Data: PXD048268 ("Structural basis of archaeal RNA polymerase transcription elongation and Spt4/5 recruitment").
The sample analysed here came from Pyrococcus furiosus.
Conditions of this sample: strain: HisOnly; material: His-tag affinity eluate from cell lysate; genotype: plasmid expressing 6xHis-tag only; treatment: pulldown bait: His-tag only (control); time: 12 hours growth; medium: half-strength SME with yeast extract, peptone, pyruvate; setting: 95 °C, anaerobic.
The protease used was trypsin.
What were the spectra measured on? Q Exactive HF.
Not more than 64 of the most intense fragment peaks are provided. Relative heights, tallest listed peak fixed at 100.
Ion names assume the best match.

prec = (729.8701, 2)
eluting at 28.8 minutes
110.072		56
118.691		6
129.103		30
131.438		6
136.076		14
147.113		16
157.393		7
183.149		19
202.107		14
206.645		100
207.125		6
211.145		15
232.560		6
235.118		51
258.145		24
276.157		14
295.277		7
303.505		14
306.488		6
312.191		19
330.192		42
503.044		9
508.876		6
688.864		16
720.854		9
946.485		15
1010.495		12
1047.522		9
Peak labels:
  147.11 y1 +K
  276.16 y2 +E
  1010.50 y8
  235.12 b2 +HP
  129.10 y1-18
  258.15 y2-18
  946.49 y8-64
  330.19 b3-18
  207.13 a2
  720.85 prec-18^2
  183.15 int PI-28
  211.15 int PI
  312.19 int PIT
  110.07 Imm-H
  136.08 Imm-Y
Candidates, best first:
- HPITPVM(ox)LYDEK: 90%
Formula: C66H103N15O20S
Calculated mass: 1457.7225 Da
Cleavages seen: 4 of 11
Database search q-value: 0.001
From protein: 8-amino-7-ketopelargonate synthase (PFDSM3638_01260, A0A5C0XNH4)
Location: 321-332
Measured neutral mass: 1457.726 Da
Residues whose order the peaks leave open: H1-P2, I3-T4, P5-D10